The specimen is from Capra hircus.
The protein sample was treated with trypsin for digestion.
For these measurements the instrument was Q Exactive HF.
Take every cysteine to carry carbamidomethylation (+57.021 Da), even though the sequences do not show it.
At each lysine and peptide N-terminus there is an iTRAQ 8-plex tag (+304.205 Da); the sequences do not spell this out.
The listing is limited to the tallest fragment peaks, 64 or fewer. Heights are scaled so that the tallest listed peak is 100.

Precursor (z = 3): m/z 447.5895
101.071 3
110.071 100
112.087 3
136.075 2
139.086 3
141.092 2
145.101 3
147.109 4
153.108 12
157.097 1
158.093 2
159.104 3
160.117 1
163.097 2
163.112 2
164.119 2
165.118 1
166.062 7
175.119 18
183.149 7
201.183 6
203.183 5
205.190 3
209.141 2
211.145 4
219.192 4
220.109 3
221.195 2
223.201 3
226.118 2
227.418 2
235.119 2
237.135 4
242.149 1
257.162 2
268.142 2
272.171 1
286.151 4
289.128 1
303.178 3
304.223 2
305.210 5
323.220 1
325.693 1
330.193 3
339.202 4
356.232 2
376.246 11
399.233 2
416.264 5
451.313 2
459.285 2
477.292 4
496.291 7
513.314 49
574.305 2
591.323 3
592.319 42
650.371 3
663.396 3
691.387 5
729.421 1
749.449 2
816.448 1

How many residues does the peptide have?
Peptide length = 9 residues.

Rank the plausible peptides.
ATDVHPLQR (very strong, 99%)

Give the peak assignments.
175.119 -> y1 +R | 303.178 -> y2 +Q | 416.264 -> y3 +L | 513.314 -> y4 +P | 257.162 -> y4²⁺ | 650.371 -> y5 +H | 325.693 -> y5²⁺ | 749.449 -> y6 +V | 376.246 -> b1 +A | 477.292 -> b2 +T | 592.319 -> b3 +D | 691.387 -> b4 +V | 158.093 -> y1-NH3 | 286.151 -> y2-NH3 | 399.233 -> y3-NH3 | 496.291 -> y4-NH3 | 459.285 -> b2-H2O | 574.305 -> b3-H2O | 663.396 -> a4 | 183.149 -> int. PL-CO | 209.141 -> int. VH-CO | 211.145 -> int. PL | 235.119 -> int. HP | 237.135 -> int. VH | 242.149 -> int. LQ | 339.202 -> int. PLQ | 101.071 -> imm Q | 110.071 -> imm H | 112.087 -> imm R-NH3 | 305.210 -> whole tag

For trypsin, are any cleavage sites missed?
Count: 0.

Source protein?
Snf2 related CREBBP activator protein (SRCAP, A0A452EA38), residues 938 to 946; number of other genes with the same peptide: 3.